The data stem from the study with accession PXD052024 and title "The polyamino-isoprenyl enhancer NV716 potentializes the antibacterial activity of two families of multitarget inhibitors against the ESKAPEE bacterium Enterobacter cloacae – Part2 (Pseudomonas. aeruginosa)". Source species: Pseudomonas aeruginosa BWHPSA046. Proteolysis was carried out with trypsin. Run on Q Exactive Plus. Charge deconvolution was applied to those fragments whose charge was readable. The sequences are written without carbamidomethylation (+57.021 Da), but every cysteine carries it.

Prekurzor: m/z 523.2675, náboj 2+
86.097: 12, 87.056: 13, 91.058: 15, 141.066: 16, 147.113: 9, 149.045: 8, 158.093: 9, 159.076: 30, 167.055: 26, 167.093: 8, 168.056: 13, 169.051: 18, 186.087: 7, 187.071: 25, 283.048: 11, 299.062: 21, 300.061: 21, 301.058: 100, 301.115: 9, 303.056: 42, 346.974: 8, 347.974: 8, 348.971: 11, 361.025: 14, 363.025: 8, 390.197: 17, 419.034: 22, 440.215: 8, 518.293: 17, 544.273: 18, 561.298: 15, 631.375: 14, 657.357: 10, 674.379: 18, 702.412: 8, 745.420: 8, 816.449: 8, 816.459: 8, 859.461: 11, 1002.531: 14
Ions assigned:
L/I immonium	86.097
N immonium	87.056
y1-NH3+	158.093
a2+	159.076
b2+	187.071
b3+	301.115
y4+	518.293
y5+	631.375
y6+	745.420
y7+	859.461
Match: EGNNLIETR (high, 99%)
Modified residues: none; Chemical formula: C42H72N14O17; Calculated mass: 1044.5200 Da; Bond coverage: 4 of 8; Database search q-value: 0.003; Observed mass: 1044.520 Da